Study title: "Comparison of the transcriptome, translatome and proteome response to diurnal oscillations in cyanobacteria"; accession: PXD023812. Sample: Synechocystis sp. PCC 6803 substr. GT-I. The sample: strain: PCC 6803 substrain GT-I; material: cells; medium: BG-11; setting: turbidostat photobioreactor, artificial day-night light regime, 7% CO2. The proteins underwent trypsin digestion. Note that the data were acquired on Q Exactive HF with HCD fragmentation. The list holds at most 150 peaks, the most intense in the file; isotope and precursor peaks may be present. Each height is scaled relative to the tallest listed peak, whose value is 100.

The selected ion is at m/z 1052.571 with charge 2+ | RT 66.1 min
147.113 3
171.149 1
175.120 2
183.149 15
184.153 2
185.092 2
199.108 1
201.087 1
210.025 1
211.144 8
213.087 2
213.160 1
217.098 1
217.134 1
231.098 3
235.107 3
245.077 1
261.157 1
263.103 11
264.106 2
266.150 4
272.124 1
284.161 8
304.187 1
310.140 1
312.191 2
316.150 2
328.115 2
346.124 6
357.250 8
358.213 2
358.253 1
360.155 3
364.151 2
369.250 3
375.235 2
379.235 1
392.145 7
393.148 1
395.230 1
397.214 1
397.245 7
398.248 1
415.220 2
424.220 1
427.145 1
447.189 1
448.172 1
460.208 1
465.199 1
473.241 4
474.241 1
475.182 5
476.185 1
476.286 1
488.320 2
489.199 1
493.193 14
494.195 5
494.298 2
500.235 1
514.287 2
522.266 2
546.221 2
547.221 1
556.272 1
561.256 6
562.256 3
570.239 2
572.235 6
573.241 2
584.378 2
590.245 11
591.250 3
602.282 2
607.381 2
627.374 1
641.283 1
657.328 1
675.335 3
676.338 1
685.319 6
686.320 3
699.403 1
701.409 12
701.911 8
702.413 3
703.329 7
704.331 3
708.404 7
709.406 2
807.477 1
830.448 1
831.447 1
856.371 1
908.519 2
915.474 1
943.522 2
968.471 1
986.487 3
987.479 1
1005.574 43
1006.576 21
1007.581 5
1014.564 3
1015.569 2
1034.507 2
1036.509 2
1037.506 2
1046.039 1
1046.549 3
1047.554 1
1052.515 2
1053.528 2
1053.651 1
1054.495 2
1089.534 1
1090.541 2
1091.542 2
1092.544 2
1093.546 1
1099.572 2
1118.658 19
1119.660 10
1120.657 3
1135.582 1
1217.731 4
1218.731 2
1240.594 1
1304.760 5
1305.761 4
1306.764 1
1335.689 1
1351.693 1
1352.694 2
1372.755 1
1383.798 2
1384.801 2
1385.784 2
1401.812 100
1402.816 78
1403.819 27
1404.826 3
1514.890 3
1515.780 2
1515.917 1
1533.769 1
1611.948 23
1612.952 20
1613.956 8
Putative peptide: FDETPIPSVLPTVGYISLR
Probability correct: 0.99
Could also be: none
PTMs: none
Molecular formula: C98H154N22O29
Monoisotopic mass: 2103.1252 Da
Explained intensity: 83%
Bonds covered: 15 of 18
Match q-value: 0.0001
From protein: Slr0658 protein (slr0658, P74570)
Protein positions: 103-121
Precursor neutral mass: 2103.127 Da
Order not fixed by the main ion series: F1-D2, G14-Y15, S17-L18
Peak identities: 1401.81 y_13, 1402.82 y_13+i, 1005.57 y_9, 1403.82 y_13+2i, 1611.95 y_15, 1006.58 y_9+i, 1612.95 y_15+i, 1118.66 y_10, 183.15 int. PI-CO, 493.19 b_4, 701.41 y_13²⁺, 263.10 b_2, 590.25 b_5, 1119.66 y_10+i, 701.91 y_13²⁺+i, 1613.96 y_15+2i, 284.16 int. PSV, 211.14 int. PI, 392.15 b_3, 703.33 b_6, 397.25 int. IPSV, 708.40 y_6, 572.24 b_5-H2O, 685.32 b_6-H2O, 346.12 int. DET, 1007.58 y_9+2i, 1304.76 y_12, 475.18 b_4-H2O, 494.20 b_4+i, 1217.73 y_11, 1305.76 y_12+i, 266.15 int. PSV-H2O, 1514.89 y_14, 231.10 int. ET, 1404.83 y_13+3i, 591.25 b_5+i, 235.11 a_2, 675.34 a_6, 702.41 y_13²⁺+2i, 986.49 b_9, 1120.66 y_10+2i, 686.32 b_6-H2O+i, 704.33 b_6+i, 607.38 int. PIPSVL, 213.09 int. ET-H2O, 312.19 int. TPI, 175.12 y_1, 375.24 y_3, 328.12 int. DET-H2O, 1384.80 y_13-H2O+i, 1218.73 y_11+i, 185.09 int. PS, 573.24 b_5-H2O+i, 184.15 int. PI-CO+i, 908.52 y_8, 364.15 a_3, 1383.80 y_13-H2O, 494.30 int. PIPSV, 1099.57 b_10, 709.41 y_6+i, 488.32 y_4, 358.21 y_3-NH3, 264.11 b_2+i, 245.08 int. DE, 1306.76 y_12+2i, 395.23 int. PIPS, 465.20 a_4, 393.15 b_3+i, 807.48 y_7, 968.47 b_9-H2O, 398.25 int. IPSV+i, 676.34 a_6+i, 213.16 int. VL, 476.19 b_4-H2O+i, 199.11 int. TP